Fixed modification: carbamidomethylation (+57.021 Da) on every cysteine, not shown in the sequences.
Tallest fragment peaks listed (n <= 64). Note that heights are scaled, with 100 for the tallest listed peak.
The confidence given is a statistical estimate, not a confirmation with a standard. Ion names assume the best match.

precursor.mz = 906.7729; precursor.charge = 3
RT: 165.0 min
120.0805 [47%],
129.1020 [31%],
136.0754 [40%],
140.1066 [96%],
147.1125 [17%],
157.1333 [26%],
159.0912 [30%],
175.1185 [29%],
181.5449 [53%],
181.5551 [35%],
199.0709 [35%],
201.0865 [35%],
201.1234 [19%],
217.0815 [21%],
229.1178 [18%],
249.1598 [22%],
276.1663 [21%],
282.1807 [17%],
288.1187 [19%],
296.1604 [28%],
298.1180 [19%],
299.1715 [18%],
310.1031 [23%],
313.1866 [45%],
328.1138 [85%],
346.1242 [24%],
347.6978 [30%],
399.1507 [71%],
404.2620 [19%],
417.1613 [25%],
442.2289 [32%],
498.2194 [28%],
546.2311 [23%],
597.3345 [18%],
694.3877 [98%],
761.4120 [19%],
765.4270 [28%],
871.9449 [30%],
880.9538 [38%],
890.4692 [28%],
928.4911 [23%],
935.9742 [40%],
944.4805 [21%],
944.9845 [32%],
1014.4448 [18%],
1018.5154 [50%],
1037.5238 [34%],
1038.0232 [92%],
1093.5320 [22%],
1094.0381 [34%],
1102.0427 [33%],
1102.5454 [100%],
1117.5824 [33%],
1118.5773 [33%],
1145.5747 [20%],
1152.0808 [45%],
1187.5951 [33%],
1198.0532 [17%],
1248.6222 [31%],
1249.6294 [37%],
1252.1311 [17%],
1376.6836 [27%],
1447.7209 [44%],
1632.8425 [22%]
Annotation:
m/z 159.0912: imm W
m/z 175.1185: y1
m/z 199.0709: b2-H2O
m/z 217.0815: b2
m/z 276.1663: y2
m/z 288.1187: internal SEA
m/z 328.1138: b3-H2O
m/z 346.1242: b3
m/z 399.1507: b4-H2O
m/z 404.2620: y3
m/z 417.1613: b4
m/z 498.2194: b5-H2O
m/z 761.4120: y6
m/z 871.9449: y14-NH3++
m/z 935.9742: y15-NH3++
m/z 944.4805: y15++
m/z 944.9845: y15++ 13C
m/z 1018.5154: y8
m/z 1037.5238: y16++
m/z 1093.5320: y17-NH3++
m/z 1094.0381: y17-NH3++ 13C
m/z 1102.0427: y17++
m/z 1117.5824: y9
m/z 1118.5773: y9 13C
m/z 1248.6222: y10
m/z 1249.6294: y10 13C
m/z 1376.6836: y11
m/z 1447.7209: y12
Matches: {"ESEAVEWQQK[Propionyl]AQMVQEDLEKTR": "90%"}
Modified residues: propionylation on K10 | Theoretical neutral mass: 2717.2967 Da | Share of listed intensity explained: 42% | Bonds covered: 15 of 21 | Order not fixed by the main ion series: E1-S2, Q8-K10, Q15-E16, D17-E19

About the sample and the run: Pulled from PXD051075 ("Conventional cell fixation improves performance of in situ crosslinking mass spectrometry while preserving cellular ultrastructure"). Organisms in this study: Escherichia coli and Homo sapiens. Recorded for this sample: strain: A549; material: cells; treatment: 4% formaldehyde fixation; dose: 1 mM labeling reagent; time: 30 min labeling; medium: Ham's F-12K with 10% FBS. Proteins were cut into peptides with trypsin. Run on Orbitrap Eclipse, fragmented with HCD.